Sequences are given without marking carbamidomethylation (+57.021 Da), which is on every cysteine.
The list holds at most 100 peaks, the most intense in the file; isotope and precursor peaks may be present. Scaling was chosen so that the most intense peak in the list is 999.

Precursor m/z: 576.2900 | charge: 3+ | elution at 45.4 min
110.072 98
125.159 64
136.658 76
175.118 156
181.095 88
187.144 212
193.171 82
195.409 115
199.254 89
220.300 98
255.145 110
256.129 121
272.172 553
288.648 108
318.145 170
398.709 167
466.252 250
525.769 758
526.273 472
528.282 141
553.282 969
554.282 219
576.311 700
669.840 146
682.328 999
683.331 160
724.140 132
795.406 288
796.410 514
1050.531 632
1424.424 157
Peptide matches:
1. MPTFSIPGTLESGHPR (confidence 90%)
Modified residues: none
Elemental formula: C76H119N21O23S
Calculated mass: 1725.8508 Da
Intensity explained: 65%
Cleavages seen: 7 of 15
Protein: Sialic acid-binding Ig-like lectin 12 (SIGLEC12, Q96PQ1)
Protein positions: 274-289
Organism: Homo sapiens
Peak identities:
| m/z | ion |
|---|---|
| 682.328 | y6 |
| 553.282 | y5 |
| 525.769 | y10++ |
| 1050.531 | y10 |
| 272.172 | y2 |
| 526.273 | y10++ 13C |
| 795.406 | y7 |
| 466.252 | y4 |
| 554.282 | y5 13C |
| 683.331 | y6 13C |
| 175.118 | y1 |
| 256.129 | PGT internal |
| 255.145 | y2-NH3 |
| 110.072 | imm H |

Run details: The biological material was derived from Homo sapiens. Fragmented by HCD.